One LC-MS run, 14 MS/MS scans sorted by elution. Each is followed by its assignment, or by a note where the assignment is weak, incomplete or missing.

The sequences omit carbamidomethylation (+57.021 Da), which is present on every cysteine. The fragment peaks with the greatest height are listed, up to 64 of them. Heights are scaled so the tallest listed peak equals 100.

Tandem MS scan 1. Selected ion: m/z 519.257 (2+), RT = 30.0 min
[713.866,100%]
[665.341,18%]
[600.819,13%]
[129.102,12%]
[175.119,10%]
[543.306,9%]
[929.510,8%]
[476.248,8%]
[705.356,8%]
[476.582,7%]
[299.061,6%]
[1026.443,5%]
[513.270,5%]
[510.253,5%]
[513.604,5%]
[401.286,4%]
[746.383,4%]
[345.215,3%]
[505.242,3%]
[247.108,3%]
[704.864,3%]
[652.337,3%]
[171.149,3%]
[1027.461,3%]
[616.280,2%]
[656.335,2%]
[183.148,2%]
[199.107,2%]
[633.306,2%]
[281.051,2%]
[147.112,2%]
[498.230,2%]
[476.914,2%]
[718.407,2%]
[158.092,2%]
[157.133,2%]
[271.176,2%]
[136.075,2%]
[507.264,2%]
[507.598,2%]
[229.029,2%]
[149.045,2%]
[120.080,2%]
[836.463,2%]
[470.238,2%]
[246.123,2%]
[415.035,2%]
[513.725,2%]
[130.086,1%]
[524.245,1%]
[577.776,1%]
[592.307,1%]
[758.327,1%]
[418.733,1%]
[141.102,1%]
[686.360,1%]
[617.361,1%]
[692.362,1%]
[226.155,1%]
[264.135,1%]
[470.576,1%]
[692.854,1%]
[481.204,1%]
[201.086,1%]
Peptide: QYLQCPTK
Conf.: 0.90
Other candidates: nothing close
Share of listed intensity explained: 12% | Protein: SHC-transforming protein 3 (SHC3, Q92529) | Position in protein: 307-314 | Neutral mass: 1036.499 Da
Ions assigned:
  129.10 y1-H2O
  130.09 y1-NH3
  136.08 imm. Y
  147.11 y1
  264.14 a2
  345.22 y3
  505.24 y4
  510.25 precursor-H2O++
  616.28 y5-NH3
  633.31 y5
  746.38 y6

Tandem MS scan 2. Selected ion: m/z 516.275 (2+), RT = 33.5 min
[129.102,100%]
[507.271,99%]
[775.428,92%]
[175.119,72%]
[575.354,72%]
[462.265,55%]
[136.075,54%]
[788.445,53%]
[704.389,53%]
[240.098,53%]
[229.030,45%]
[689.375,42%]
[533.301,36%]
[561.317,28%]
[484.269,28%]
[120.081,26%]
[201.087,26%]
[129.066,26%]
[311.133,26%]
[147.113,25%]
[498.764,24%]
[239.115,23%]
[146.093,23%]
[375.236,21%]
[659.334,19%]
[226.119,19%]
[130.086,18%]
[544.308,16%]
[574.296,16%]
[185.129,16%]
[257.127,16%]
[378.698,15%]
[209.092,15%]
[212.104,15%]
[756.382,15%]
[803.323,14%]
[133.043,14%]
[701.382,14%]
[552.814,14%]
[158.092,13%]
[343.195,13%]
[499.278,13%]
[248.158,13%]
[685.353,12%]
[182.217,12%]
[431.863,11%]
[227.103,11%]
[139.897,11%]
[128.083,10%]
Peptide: QQAELSSIR
Conf.: 0.99
Other candidates: nothing close
Share of listed intensity explained: 43% | Neutral mass: 1030.535 Da
Ions assigned:
  158.09 y1-NH3
  175.12 y1
  201.09 int(AE)
  239.12 b2-H2O
  240.10 b2-NH3
  257.13 b2
  311.13 b3-NH3
  375.24 y3
  462.27 y4
  507.27 precursor-H2O++
  575.35 y5
  704.39 y6
  775.43 y7

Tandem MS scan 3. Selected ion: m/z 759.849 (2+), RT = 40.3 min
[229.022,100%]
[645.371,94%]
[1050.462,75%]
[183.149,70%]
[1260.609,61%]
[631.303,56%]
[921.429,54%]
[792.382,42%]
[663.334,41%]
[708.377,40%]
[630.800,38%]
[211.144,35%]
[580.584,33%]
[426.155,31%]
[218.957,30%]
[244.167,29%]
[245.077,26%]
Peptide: EEPLEEEATTQSR
Conf.: 0.90
Other candidates: nothing close
Share of listed intensity explained: 43% | Protein: E3 ubiquitin-protein ligase HECW1 (HECW1, Q76N89) | Position in protein: 484-496 | Neutral mass: 1517.683 Da
Ions assigned:
  630.80 y11++
  631.30 y11++ M+1
  663.33 y6
  792.38 y7
  921.43 y8
  1050.46 y9
  1260.61 y11

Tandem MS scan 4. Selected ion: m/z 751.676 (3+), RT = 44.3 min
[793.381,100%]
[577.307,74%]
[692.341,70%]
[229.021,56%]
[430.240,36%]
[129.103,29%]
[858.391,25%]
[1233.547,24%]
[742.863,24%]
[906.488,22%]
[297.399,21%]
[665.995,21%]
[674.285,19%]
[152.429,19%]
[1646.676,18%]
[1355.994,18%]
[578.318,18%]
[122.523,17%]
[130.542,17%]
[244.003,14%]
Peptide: KTNQQEESCQNLTDFPSAR
Conf.: 0.90
Other candidates: nothing close
Share of listed intensity explained: 51% | Protein: Adherens junction-associated protein 1 (AJAP1, Q9UKB5) | Position in protein: 321-339 | Neutral mass: 2252.006 Da
Ions assigned:
  430.24 y4
  577.31 y5
  674.29 b11++
  692.34 y6
  793.38 y7
  858.39 b7

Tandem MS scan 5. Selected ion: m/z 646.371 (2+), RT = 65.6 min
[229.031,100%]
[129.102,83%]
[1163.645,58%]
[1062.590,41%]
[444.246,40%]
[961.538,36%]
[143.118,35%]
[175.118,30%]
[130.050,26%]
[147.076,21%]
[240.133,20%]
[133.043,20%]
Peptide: KTTANLDLFLR
Conf.: 0.90
Other candidates: nothing close
Share of listed intensity explained: 32% | Protein: Rap guanine nucleotide exchange factor 4 (RAPGEF4, Q8WZA2) | Position in protein: 808-818 | Neutral mass: 1290.727 Da
Ions assigned:
  175.12 y1
  961.54 y8
  1062.59 y9
  1163.65 y10

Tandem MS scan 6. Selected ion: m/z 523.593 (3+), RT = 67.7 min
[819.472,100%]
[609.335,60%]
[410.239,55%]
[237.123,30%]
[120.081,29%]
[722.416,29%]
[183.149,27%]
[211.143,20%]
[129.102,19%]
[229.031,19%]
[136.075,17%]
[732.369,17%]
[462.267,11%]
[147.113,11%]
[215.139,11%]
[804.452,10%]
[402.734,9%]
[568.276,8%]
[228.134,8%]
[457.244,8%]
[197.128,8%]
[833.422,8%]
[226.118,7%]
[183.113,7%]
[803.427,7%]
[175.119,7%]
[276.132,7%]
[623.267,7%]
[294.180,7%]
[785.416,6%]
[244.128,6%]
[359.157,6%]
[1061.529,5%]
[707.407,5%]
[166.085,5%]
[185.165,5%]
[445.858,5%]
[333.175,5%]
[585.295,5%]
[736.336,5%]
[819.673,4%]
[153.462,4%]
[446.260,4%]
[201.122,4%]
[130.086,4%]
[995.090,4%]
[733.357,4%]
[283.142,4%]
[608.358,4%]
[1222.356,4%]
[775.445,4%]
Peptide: TYDKDITFQYFK
Conf.: 0.99
Other candidates: nothing close
Share of listed intensity explained: 27% | Protein: Calcipressin-1 (RCAN1, P53805) | Position in protein: 93-104 | Neutral mass: 1567.757 Da
Ions assigned:
  120.08 imm. F
  129.10 y1-H2O
  130.09 y1-NH3
  136.08 imm. Y
  147.11 y1
  237.12 a2
  294.18 y2
  359.16 int(DKD)
  457.24 y3
  568.28 y4-NH3
  585.30 y4
  623.27 b5
  732.37 y5
  833.42 y6
  1061.53 y8
Further peaks fit a co-eluting peptide: GAVPLFSTVR (2+), giving y1 175.12, b3 228.13, y4 462.27, y5 609.34, y6 722.42, y7 819.47

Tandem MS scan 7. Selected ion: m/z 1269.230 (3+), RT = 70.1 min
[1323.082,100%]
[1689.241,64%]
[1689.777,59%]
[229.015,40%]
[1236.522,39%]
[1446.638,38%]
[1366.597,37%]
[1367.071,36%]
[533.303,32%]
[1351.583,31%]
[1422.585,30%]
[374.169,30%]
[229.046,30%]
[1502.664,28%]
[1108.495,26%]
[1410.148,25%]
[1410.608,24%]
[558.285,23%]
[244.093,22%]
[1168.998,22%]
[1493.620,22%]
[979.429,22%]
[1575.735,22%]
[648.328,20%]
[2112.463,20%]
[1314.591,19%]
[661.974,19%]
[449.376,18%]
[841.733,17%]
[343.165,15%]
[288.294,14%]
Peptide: SSSPAPEFLASSPPDNKSPDEATAADQESEDDLSASR
Conf.: 0.90
Other candidates: nothing close
Share of listed intensity explained: 44% | Protein: FERM, ARHGEF and pleckstrin domain-containing protein 1 (FARP1, Q9Y4F1) | Position in protein: 861-897 | Neutral mass: 3804.668 Da
Ions assigned:
  244.09 b3-H2O
  374.17 int(PEF)
  533.30 y5
  648.33 y6
  979.43 y9
  1108.50 y10
  1236.52 y11
  1323.08 y25++
  1351.58 y12
  1366.60 y26++
  1422.59 y13
  1493.62 y14

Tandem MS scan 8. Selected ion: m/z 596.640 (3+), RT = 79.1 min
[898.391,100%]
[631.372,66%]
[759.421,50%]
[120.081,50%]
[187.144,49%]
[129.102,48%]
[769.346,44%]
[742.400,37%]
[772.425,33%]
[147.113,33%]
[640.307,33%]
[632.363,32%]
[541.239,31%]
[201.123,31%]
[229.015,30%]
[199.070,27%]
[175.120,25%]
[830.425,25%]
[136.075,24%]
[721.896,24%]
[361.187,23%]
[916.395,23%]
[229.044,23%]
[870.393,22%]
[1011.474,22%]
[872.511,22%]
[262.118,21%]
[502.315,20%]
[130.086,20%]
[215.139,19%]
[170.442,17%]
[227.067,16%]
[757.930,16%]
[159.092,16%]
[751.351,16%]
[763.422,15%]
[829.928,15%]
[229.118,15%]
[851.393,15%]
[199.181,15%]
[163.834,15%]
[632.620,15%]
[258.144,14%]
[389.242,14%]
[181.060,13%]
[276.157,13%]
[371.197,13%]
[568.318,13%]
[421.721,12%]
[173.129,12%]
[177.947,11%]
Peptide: EDTGRVEELQELLEK
Conf.: 0.99
Other candidates: nothing close
Share of listed intensity explained: 58% | Protein: Liprin-alpha-4 (PPFIA4, O75335) | Position in protein: 223-237 | Neutral mass: 1786.898 Da
Ions assigned:
  129.10 y1-H2O
  130.09 y1-NH3
  147.11 y1
  201.12 int(VE-CO)
  227.07 b2-H2O
  229.12 int(VE)
  258.14 y2-H2O
  276.16 y2
  389.24 y3
  502.32 y4
  541.24 b5-H2O
  631.37 y5
  640.31 b6-H2O
  721.90 y12++
  742.40 y6-NH3
  759.42 y6
  763.42 y13-H2O++
  769.35 b7-H2O
  772.43 y13++
  829.93 y14++
  830.43 y14++ M+1
  872.51 y7
  898.39 b8-H2O
  916.40 b8
  1011.47 b9-H2O

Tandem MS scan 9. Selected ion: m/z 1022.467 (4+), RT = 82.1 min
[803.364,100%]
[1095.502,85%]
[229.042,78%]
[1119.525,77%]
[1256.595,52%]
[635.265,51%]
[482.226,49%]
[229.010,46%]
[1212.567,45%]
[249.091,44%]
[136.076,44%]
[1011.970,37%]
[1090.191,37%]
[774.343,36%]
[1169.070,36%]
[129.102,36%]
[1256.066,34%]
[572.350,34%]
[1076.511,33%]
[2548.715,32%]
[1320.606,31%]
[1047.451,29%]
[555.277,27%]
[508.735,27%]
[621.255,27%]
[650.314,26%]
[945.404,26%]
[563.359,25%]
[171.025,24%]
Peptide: TM(+15.99)PTSTPAPPSAEYESSVSEDFLSSVDEENKADEAKPK
Conf.: 0.60
Other candidates: nothing close
Neutral mass: 4085.839 Da
Ions assigned:
  129.10 y1-H2O
  136.08 imm. Y
  249.09 b2
  482.23 int(PPSAE)
  555.28 int(PTSTPA)
  572.35 y5
  635.27 b6
  803.36 b8
  1095.50 y30+++
  1119.53 y20++
  1169.07 y21++
  1212.57 y22++
  1256.07 y23++
  1320.61 y24++

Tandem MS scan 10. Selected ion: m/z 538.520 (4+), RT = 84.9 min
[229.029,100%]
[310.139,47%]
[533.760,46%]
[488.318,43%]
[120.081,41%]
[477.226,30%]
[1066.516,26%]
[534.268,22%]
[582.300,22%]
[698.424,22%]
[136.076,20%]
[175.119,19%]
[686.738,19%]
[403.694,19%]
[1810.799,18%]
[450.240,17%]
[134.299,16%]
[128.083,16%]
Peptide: GVFHMPHFIPPDCQSLLR
Conf.: 0.90
Other candidates: nothing close
Share of listed intensity explained: 58% | Neutral mass: 2150.051 Da
Ions assigned:
  120.08 imm. F
  175.12 y1
  310.14 int(PPD)
  403.69 b7++
  477.23 b8++
  488.32 y4
  533.76 b9++
  534.27 precursor-NH3++++
  582.30 b10++
  1066.52 b9

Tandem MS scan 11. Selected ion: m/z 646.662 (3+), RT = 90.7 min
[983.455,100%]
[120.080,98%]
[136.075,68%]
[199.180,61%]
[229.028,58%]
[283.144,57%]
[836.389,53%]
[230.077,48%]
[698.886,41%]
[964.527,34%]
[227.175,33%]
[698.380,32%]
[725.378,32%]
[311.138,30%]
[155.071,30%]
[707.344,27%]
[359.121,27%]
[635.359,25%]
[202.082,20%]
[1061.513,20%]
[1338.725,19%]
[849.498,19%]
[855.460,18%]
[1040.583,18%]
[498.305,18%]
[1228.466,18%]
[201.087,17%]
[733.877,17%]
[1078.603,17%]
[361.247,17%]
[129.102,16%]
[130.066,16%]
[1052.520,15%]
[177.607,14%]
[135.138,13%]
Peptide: NDEIQNFIDTLHHTLK
Conf.: 0.99
Other candidates: nothing close
Share of listed intensity explained: 33% | Protein: FSD1-like protein (FSD1L, Q9BXM9) | Position in protein: 51-66 | Neutral mass: 1936.964 Da
Ions assigned:
  120.08 imm. F
  129.10 y1-H2O
  202.08 a2
  230.08 b2
  359.12 b3
  361.25 y3
  498.31 y4
  635.36 y5
  725.38 y12-NH3++
  849.50 y7
  964.53 y8
  1338.73 y11

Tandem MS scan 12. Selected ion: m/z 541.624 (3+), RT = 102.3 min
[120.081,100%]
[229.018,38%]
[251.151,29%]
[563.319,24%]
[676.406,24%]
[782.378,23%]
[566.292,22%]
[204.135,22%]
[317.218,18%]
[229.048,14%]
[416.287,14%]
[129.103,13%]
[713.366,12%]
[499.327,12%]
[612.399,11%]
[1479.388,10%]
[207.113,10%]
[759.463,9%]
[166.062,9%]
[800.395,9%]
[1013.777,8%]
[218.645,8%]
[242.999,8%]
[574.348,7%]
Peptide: LHISDFSFLM(+15.99)VLGK
Conf.: 0.99
Other candidates: nothing close
Share of listed intensity explained: 71% | Protein: Protein kinase C gamma type (PRKCG, P05129) | Position in protein: 346-359 | Neutral mass: 1621.850 Da
Ions assigned:
  120.08 imm. F
  129.10 y1-H2O
  204.14 y2
  251.15 b2
  317.22 y3
  416.29 y4
  499.33 y5-CH4SO
  563.32 y5
  566.29 b5
  676.41 y6
  713.37 b6
  782.38 b7-H2O
  800.40 b7

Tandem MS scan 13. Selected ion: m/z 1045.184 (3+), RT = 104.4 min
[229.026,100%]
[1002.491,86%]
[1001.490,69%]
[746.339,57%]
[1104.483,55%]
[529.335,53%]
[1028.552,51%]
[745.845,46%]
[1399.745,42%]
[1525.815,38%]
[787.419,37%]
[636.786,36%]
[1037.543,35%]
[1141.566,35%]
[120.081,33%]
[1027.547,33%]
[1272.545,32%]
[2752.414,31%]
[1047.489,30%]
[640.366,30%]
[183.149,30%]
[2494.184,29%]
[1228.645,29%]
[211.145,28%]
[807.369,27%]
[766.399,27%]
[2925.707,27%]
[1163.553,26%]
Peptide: QVDCSHTLYPAFALMGSGGIQLEEPITAK
Conf.: 0.90
Other candidates: nothing close
Share of listed intensity explained: 43% | Protein: E3 ubiquitin-protein ligase TRIM36 (TRIM36, Q9NQ86) | Position in protein: 692-720 | Neutral mass: 3132.530 Da
Ions assigned:
  120.08 imm. F
  529.34 y5
  636.79 b11++
  640.37 y6-H2O
  745.85 b13++
  787.42 y7
  1002.49 y28+++
  1028.55 y9
  1104.48 b9
  1272.55 b11
  1399.75 y14

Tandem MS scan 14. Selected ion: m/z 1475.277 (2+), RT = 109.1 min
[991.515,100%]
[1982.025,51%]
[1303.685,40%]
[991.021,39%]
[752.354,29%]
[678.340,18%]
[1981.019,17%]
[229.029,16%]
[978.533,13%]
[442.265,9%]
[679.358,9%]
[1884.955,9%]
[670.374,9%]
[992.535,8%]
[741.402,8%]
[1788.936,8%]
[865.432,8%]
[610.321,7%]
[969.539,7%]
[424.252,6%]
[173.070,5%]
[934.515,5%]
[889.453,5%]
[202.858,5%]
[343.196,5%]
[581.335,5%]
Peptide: LAASVLDALDPPGPTLDPLDLLPYSETR
Conf.: 0.90
Other candidates: nothing close
Share of listed intensity explained: 37% | Protein: Zinc finger CCCH domain-containing protein 7B (ZC3H7B, Q9UGR2) | Position in protein: 331-358 | Neutral mass: 2948.539 Da
Ions assigned:
  343.20 b4
  424.25 b5-H2O
  442.27 b5
  670.37 b7
  752.35 y6
  865.43 y7
  991.02 y18++
  1303.69 y11
  1981.02 y18

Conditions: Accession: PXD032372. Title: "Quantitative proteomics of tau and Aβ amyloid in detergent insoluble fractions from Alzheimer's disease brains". Taxonomy: Homo sapiens. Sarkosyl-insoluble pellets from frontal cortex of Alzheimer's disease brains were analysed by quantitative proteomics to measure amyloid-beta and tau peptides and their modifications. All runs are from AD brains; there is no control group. The sample was digested using trypsin. Instrument = Orbitrap Eclipse; fragmentation = HCD.